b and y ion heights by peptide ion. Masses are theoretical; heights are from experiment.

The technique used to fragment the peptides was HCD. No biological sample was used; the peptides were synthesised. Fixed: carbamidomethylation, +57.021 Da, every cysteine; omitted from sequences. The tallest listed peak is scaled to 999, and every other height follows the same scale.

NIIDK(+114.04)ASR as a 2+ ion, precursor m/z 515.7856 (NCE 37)
175.119:110 [y(1)]
228.134:200 [b(2)]
262.151:50 [y(2)]
333.188:90 [y(3)]
341.218:30 [b(3)]
402.222:20 [y(6)++]
575.326:350 [y(4)]
690.353:509 [y(5)]
803.437:999 [y(6)]
916.521:40 [y(7)]

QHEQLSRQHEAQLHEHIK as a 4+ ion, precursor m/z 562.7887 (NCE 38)
147.113:999 [y(1)]
260.197:436 [y(2)]
266.125:164 [b(2)]
332.182:291 [y(5)++]
362.175:73 [b(6)++]
388.724:36 [y(6)++]
395.167:164 [b(3)]
397.256:472 [y(3)]
440.225:164 [b(7)++]
448.885:145 [b(11)+++]
488.272:36 [y(8)++]
509.271:54 [y(12)+++]
526.298:400 [y(4)]
538.282:36 [y(13)+++]
637.305:109 [b(10)++]
661.677:54 [y(16)+++]
663.357:618 [y(5)]
672.824:363 [b(11)++]
701.347:36 [b(17)+++]
707.363:54 [y(17)+++]
776.441:291 [y(6)]
879.443:200 [b(7)]
975.537:127 [y(8)]

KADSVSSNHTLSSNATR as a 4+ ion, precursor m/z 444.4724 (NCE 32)
174.106:50 [y(3)++]
175.119:589 [y(1)]
200.139:100 [b(2)]
276.167:689 [y(2)]
315.166:120 [b(3)]
347.204:999 [y(3)]
402.198:709 [b(4)]
461.247:519 [y(4)]
463.720:280 [b(9)++]
493.754:80 [y(9)++]
501.267:270 [b(5)]
514.244:599 [b(10)++]
548.279:290 [y(5)]
570.786:120 [b(11)++]
594.292:100 [y(11)++]
614.302:110 [b(12)++]
635.311:220 [y(6)]
637.808:240 [y(12)++]
748.395:130 [y(7)]
789.374:140 [b(8)]
849.442:170 [y(8)]

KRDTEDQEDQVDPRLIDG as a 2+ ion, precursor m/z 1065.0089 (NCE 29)
400.230:20 [b(3)]
670.388:999 [y(6)]
745.348:90 [b(6)]
1012.542:30 [y(9)]
1027.493:90 [b(17)++]
1117.476:50 [b(9)]
1459.630:110 [b(12)]

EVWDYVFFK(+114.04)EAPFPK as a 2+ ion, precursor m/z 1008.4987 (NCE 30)
229.118:200 [b(2)]
244.166:569 [y(2)]
391.234:50 [y(3)]
415.198:80 [b(3)]
488.287:509 [y(4)]
530.225:330 [b(4)]
539.290:20 [y(8)++]
559.324:330 [y(5)]
612.824:40 [y(9)++]
688.366:260 [y(6)]
693.288:260 [b(5)]
743.890:60 [y(11)++]
792.356:120 [b(6)]
801.404:40 [y(12)++]
894.443:130 [y(13)++]
930.504:340 [y(7)]
939.425:50 [b(7)]
1077.573:509 [y(8)]
1086.493:30 [b(8)]
1224.641:999 [y(9)]
1323.710:400 [y(10)]
1328.631:20 [b(9)]
1486.773:180 [y(11)]
1528.711:20 [b(11)]
1601.800:160 [y(12)]
1787.879:30 [y(13)]

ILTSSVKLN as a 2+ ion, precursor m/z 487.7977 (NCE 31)
133.061:150 [y(1)]
227.175:619 [b(2)]
246.145:50 [y(2)]
328.223:80 [b(3)]
374.240:380 [y(3)]
374.714:20 [y(7)++]
473.308:120 [y(4)]
560.340:210 [y(5)]
601.356:10 [b(6)]
647.372:340 [y(6)]
729.451:70 [b(7)]
748.420:999 [y(7)]
842.535:20 [b(8)]
861.504:200 [y(8)]

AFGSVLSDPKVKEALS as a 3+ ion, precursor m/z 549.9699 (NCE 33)
106.050:90 [y(1)]
219.113:739 [b(2)]
219.134:200 [y(2)]
276.134:160 [b(3)]
290.171:10 [y(3)]
363.166:50 [b(4)]
387.740:30 [y(7)++]
419.214:20 [y(4)]
436.266:969 [y(8)++]
462.235:30 [b(5)]
493.779:40 [y(9)++]
537.295:170 [y(10)++]
547.309:180 [y(5)]
593.838:430 [y(11)++]
643.372:190 [y(12)++]
646.377:150 [y(6)]
686.888:190 [y(13)++]
715.388:999 [b(14)++]
774.472:60 [y(7)]
788.933:70 [y(15)++]
871.525:549 [y(8)]
986.552:70 [y(9)]
1073.584:200 [y(10)]
1186.668:90 [y(11)]

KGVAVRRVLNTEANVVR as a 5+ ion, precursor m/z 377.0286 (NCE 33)
175.119:789 [y(1)]
186.124:30 [b(2)]
187.132:40 [y(3)++]
274.187:999 [y(2)]
327.222:10 [b(9)+++]
356.229:20 [b(4)]
365.237:30 [b(10)+++]
373.256:270 [y(3)]
384.254:200 [b(7)++]
398.919:200 [b(11)+++]
424.246:20 [y(11)+++]
441.933:130 [b(12)+++]
465.612:40 [b(13)+++]
487.299:100 [y(4)]
547.351:50 [b(10)++]
558.336:30 [y(5)]
597.875:50 [b(11)++]
662.396:300 [b(12)++]
697.915:90 [b(13)++]
754.936:10 [b(14)++]

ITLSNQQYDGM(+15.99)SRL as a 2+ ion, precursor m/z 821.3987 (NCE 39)
215.139:999 [b(2)]
288.203:211 [y(2)]
375.235:365 [y(3)]
415.255:58 [b(4)]
522.270:38 [y(4)]
529.298:58 [b(5)]
579.292:672 [y(5)]
657.357:19 [b(6)]
694.319:365 [y(6)]
857.382:365 [y(7)]
985.441:154 [y(8)]
1113.499:58 [y(9)]
1227.542:58 [y(10)]
1314.574:96 [y(11)]

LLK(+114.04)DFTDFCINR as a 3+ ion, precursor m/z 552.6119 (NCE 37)
175.119:310 [y(1)]
227.175:90 [b(2)]
281.642:40 [y(4)++]
289.162:300 [y(2)]
355.176:50 [y(5)++]
366.208:10 [b(5)++]
402.246:639 [y(3)]
416.732:10 [b(6)++]
469.313:120 [b(3)]
562.277:999 [y(4)]
584.340:50 [b(4)]
709.345:629 [y(5)]
715.330:20 [y(10)++]
731.409:60 [b(5)]
824.372:460 [y(6)]
832.456:30 [b(6)]
925.420:180 [y(7)]
947.483:50 [b(7)]
1072.488:130 [y(8)]
1187.515:110 [y(9)]